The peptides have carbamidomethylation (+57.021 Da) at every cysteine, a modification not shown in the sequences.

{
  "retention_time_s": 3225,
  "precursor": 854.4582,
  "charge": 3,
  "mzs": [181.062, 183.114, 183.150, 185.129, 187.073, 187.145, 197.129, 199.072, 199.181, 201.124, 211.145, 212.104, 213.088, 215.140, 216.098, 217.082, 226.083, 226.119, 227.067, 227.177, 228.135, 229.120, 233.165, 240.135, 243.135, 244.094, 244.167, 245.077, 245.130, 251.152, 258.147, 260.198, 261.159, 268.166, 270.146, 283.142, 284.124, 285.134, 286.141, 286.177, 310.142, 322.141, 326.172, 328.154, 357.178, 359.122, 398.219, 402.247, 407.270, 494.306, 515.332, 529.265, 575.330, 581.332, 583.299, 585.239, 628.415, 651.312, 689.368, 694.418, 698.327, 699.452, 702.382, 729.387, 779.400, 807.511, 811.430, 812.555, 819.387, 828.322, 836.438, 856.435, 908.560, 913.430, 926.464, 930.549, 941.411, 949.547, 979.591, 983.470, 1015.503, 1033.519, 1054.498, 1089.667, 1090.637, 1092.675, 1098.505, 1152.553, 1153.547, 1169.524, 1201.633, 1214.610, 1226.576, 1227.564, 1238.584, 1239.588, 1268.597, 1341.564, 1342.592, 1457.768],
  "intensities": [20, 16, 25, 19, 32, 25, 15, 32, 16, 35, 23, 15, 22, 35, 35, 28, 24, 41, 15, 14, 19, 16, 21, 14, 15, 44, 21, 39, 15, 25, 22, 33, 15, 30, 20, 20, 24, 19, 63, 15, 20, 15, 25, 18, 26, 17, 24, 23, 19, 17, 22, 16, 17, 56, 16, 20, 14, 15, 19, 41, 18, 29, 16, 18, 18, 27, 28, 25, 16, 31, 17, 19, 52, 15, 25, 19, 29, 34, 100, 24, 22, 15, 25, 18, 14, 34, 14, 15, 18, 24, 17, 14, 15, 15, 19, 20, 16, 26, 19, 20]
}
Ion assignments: y(2) (260.198), y(3) (407.270), y(4) (494.306), y(5) (581.332), y(6) (694.418), y(7) (807.511), y(8) (908.560), y(9) (979.591), y(10) (1092.675), b(2) (244.094), b(3) (359.122), b(7) (828.322), b(8) (941.411), b(9) (1054.498), b(10) (1169.524), b(12) (1341.564), b(2)-18 (226.083), b(2)-17 (227.067), a(2) (216.098), int(IAT-18) (268.166), int(IDG) (286.141), int(IAT) (286.177), int(SSF) (322.141), int(FHL) (398.219)
Match: NEDGQFHLIDGDKIATLISSFLK
Certainty: almost certain, 99%
Alternatives: n/a
Mods: none | Monoisotopic mass: 2560.3173 Da | Precursor error: +13.8 ppm | Cleavages seen: 16 of 22 | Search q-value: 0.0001 | Protein match: Phosphoacetylglucosamine mutase (PGM3, A0A286XR47) | Location: 288-310 | Taxon: Cavia porcellus | Observed mass: 2560.353 Da

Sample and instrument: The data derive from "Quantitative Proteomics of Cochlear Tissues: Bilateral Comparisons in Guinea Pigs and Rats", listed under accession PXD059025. The study's record names Rattus norvegicus and Cavia porcellus. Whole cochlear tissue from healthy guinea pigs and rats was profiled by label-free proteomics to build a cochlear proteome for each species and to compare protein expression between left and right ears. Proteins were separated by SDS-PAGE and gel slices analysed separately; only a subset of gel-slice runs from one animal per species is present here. Conditions of this sample: run type: fraction series; material: cochlea (whole tissue); health: healthy; extract: SDS-PAGE in-gel trypsin digest; fraction: gel slice 4. Peptides were produced with trypsin as the protease. Recorded with HCD fragmentation (instrument: Q Exactive).